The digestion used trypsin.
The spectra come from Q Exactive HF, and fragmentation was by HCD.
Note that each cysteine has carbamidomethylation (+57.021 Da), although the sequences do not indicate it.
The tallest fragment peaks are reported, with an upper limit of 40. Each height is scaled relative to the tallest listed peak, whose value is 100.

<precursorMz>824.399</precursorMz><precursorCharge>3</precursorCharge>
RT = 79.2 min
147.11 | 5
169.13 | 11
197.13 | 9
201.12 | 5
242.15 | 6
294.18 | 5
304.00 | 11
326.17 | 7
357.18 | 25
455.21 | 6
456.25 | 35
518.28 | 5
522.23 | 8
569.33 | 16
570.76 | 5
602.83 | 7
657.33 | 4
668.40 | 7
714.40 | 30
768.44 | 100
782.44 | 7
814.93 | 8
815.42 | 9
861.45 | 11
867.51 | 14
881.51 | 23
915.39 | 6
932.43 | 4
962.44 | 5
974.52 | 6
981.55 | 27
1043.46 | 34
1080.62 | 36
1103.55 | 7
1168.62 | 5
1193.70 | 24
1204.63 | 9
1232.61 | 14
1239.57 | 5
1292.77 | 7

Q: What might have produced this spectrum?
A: VWAHYEEQPVEELM[+15.9949]PVLEEK
Confidence: 99%

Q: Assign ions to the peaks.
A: {"147.11": "y1", "326.17": "int PVE", "455.21": "int PVEE", "518.28": "y4", "522.23": "b8 2+", "570.76": "b9 2+", "657.33": "b5", "714.40": "y6", "861.45": "y7", "915.39": "b7", "974.52": "y8", "1043.46": "b8", "1103.55": "y9", "1232.61": "y10", "1239.57": "b10"}
Probably co-isolated: DIQVIVNVPPTVQAR (2+), giving b3 357.18, b4 456.25, b5 569.33, b6 668.40, y7 768.44, b7 782.44, b8 881.51, y10 1080.62, y11 1193.70, y12 1292.77